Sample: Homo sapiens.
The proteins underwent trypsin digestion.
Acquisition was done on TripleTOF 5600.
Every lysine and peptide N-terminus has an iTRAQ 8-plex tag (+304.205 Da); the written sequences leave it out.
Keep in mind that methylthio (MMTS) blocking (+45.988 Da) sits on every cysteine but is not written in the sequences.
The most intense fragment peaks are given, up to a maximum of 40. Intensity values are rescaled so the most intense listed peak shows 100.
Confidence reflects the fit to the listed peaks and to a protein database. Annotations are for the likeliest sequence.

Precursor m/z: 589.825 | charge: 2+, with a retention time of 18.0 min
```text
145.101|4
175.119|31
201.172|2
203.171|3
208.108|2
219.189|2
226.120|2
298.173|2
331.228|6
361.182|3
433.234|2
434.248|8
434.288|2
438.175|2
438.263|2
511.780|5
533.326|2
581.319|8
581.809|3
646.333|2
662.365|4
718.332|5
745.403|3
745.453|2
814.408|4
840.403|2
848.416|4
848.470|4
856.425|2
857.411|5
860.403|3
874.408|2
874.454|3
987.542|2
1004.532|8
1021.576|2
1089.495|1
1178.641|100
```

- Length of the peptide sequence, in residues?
  The peptide has 7 residues.

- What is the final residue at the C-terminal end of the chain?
  The residue is arginine (R).

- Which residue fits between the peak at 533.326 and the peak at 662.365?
  Observed difference: 129.039. Matching residue: glutamate (E). Residue mass: 129.043.

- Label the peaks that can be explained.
  175.12 → y1 +R
646.33 → y5
745.40 → y6 +V
434.25 → b1 +E
533.33 → b2 +V
662.37 → b3 +E
848.42 → b5 +GE
1004.53 → b6 +R
581.32 → p-NH3++
1178.64 → p

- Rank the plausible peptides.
  1. EVEGERR (prob. 90%)

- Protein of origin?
  Isoform 2 of Tropomyosin alpha-3 chain (TPM3, P06753-2), residues 34 to 40 (other genes whose proteins hold it: 1).

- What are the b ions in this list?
  b1, b2, b3, b5 and b6.

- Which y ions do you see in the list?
  y1, y5 and y6.